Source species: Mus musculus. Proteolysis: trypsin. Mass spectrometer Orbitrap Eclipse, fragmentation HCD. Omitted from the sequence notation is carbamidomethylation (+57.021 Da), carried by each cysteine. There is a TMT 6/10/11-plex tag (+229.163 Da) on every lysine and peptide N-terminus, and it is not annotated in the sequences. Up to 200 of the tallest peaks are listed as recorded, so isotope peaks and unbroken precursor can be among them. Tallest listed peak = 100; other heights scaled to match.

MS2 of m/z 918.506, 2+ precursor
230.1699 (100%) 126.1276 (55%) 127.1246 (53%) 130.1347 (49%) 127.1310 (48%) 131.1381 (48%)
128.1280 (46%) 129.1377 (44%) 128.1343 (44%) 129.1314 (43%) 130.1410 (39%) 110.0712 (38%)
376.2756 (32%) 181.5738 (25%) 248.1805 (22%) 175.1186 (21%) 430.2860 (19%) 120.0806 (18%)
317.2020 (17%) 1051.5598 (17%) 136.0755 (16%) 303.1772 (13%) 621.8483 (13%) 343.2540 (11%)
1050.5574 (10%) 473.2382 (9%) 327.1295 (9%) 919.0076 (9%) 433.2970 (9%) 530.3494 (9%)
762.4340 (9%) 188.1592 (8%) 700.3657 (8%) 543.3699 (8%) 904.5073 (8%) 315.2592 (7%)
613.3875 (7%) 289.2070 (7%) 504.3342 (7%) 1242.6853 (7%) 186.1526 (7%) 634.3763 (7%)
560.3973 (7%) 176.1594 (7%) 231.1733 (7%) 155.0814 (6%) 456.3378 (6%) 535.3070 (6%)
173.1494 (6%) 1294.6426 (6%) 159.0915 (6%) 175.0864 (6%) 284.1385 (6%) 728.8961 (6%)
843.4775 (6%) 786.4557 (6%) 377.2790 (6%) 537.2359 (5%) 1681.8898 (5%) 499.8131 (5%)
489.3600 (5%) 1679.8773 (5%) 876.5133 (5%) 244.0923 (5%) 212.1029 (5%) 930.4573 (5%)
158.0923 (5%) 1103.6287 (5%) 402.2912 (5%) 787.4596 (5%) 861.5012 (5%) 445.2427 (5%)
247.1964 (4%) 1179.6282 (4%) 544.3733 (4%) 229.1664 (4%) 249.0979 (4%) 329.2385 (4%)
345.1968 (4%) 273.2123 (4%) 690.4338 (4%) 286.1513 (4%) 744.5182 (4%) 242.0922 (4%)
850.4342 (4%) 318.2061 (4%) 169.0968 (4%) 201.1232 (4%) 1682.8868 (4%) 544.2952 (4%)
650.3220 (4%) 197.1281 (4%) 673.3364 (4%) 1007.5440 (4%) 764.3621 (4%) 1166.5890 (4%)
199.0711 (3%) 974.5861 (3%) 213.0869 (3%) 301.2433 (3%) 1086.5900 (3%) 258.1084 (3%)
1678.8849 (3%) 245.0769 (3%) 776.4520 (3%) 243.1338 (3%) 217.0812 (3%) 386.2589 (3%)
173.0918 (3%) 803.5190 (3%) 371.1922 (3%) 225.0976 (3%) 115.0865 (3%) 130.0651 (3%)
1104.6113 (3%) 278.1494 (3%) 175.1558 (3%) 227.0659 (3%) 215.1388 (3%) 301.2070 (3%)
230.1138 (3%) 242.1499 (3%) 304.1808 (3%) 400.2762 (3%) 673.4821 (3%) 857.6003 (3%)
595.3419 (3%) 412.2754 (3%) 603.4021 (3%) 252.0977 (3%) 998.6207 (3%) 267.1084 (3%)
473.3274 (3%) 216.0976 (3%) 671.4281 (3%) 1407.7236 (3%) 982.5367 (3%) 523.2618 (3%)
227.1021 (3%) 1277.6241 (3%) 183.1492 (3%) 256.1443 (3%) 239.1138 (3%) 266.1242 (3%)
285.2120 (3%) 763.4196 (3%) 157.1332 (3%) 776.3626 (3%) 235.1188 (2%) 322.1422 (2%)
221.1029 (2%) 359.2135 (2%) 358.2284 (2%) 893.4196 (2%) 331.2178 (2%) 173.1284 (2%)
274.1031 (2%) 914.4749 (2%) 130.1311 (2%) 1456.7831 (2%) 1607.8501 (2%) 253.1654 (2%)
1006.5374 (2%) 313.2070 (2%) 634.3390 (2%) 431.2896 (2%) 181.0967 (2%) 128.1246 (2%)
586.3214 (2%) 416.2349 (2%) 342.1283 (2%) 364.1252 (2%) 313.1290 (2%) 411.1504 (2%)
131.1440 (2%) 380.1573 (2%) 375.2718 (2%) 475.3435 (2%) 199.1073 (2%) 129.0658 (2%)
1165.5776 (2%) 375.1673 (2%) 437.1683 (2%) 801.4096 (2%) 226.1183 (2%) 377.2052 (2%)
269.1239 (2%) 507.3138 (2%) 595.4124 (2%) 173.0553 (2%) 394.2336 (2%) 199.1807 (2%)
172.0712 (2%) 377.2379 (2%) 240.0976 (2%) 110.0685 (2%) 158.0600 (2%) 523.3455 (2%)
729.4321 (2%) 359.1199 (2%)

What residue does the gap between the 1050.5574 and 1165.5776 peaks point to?
Gap 115.0202: aspartate (D), residue mass 115.0269.

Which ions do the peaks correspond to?
230.1699 [whole tag], 126.1276 [reporter ion], 127.1246 [reporter ion], 130.1347 [reporter ion], 127.1310 [reporter ion], 131.1381 [reporter ion], 128.1280 [reporter ion], 129.1377 [reporter ion], 128.1343 [reporter ion], 129.1314 [reporter ion], 130.1410 [reporter ion], 175.1186 [y1], 430.2860 [b2], 317.2020 [b1], 136.0755 [Y immonium], 303.1772 [y2], 1050.5574 [y9], 543.3699 [b3], 289.2070 [a1], 231.1733 [whole tag 13C], 843.4775 [b6], 786.4557 [b5], 158.0923 [y1-NH3], 402.2912 [a2], 787.4596 [b5 13C], 544.3733 [b3 13C], 286.1513 [y2-NH3], 318.2061 [b1 13C], 304.1808 [y2 13C], 412.2754 [b2-H2O], 671.4281 [b4], 130.1311 [reporter ion], 1006.5374 [b7], 431.2896 [b2 13C], 128.1246 [reporter ion], 131.1440 [reporter ion], 1165.5776 [y10], 729.4321 [y6]

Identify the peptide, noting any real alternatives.
* SLIQDGYTALLEQR | 99%